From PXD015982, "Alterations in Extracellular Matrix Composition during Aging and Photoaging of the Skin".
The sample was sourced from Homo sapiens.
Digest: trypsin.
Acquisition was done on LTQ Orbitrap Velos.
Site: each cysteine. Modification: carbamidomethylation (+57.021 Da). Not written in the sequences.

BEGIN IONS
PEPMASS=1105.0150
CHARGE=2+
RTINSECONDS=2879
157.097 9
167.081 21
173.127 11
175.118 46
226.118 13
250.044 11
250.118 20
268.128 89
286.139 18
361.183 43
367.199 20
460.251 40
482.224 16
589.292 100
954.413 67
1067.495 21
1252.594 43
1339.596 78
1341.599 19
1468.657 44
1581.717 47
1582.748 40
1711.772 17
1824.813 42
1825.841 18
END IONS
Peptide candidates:
1. PSTVNELESGQISYDEVGER [99%]
Theoretical neutral mass: 2208.0182 Da; Bonds covered: 12 of 19; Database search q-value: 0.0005; Organism: Homo sapiens; Measured neutral mass: 2208.015 Da; Stretches of unproven order: P1-T3, N5-E6, G10-Q11, S13-D15, G18-E19
Peak identities: [(157.097, "a2"), (167.081, "b2-H2O"), (175.118, "y1"), (268.128, "b3-H2O"), (286.139, "b3"), (361.183, "y3"), (367.199, "b4-H2O"), (460.251, "y4"), (482.224, "b5-NH3"), (589.292, "y5"), (954.413, "y8"), (1067.495, "y9"), (1252.594, "y11"), (1339.596, "y12"), (1468.657, "y13"), (1581.717, "y14"), (1824.813, "y16")]